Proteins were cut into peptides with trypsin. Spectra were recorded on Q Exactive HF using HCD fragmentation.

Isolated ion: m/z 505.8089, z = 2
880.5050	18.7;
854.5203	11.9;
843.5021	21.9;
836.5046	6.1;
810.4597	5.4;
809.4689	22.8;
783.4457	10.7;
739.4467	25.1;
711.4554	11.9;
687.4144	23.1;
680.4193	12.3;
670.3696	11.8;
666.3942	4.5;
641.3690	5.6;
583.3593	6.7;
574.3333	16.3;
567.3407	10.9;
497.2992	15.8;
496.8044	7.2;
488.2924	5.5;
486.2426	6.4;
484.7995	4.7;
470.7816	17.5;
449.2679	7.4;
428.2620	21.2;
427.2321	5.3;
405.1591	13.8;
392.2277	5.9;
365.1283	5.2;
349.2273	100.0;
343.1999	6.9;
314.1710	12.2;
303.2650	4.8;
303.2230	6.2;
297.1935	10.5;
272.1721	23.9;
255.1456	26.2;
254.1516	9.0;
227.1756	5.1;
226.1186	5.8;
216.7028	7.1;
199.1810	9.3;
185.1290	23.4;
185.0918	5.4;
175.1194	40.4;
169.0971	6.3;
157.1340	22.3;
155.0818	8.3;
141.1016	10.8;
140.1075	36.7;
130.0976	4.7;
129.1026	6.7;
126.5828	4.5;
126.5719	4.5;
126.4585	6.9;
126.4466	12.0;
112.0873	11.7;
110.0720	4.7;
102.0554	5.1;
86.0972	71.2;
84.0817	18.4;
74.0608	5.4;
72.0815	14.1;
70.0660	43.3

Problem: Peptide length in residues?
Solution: Peptide length = 9 residues.

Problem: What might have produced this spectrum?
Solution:
  LAELRGVPR (99%)

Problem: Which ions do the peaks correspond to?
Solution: 175.1194 y1 | 272.1721 y2 | 428.2620 y4 | 349.2273 y6^2+ | 449.2679 y8^2+ | 185.1290 b2 | 314.1710 b3 | 583.3593 b5 | 739.4467 b7 | 836.5046 b8 | 255.1456 y2-17 | 567.3407 y5-17 | 680.4193 y6-17 | 809.4689 y7-17 | 880.5050 y8-17 | 157.1340 a2 | 711.4554 a7 | 496.8044 prec-18^2+ | 497.2992 prec-17^2+ | 254.1516 internal-GVP | 70.0660 P immonium | 72.0815 V immonium | 86.0972 L/I immonium | 102.0554 E immonium | 112.0873 R-17 immonium

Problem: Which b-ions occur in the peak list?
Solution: b2, b3, b5, b7 and b8.